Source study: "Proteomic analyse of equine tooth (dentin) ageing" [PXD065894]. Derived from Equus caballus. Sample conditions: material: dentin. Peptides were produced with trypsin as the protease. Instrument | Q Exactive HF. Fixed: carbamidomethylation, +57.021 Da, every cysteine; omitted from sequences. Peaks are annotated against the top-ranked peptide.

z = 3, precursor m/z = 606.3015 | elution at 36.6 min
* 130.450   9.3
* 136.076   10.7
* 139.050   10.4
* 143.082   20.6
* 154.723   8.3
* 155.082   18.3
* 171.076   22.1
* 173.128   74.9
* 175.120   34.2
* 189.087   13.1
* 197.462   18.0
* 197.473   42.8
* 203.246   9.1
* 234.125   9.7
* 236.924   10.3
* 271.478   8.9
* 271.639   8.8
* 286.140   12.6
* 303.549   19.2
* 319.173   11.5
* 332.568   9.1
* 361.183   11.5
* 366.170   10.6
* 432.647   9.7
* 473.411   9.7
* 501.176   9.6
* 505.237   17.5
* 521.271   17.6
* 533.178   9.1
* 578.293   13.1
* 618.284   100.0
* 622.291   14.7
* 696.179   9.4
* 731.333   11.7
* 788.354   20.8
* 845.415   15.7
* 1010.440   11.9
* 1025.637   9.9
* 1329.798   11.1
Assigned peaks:
| m/z | ion |
|---|---|
| 155.082 | b2 |
| 175.120 | y1 |
| 319.173 | y3 |
| 366.170 | y7 2+ |
| 505.237 | y5 |
| 521.271 | b6 |
| 578.293 | b7 |
| 618.284 | y6 |
| 731.333 | y7 |
| 788.354 | y8 |
| 845.415 | b10 |
Matches: {"GPP[Oxidation]GPVGPP[Oxidation]GLAGP[Oxidation]P[Oxidation]GESGR": "60%", "GPPGP[Oxidation]VGPP[Oxidation]GLAGP[Oxidation]P[Oxidation]GESGR": "5%"}
Neutral mass: 1815.883 Da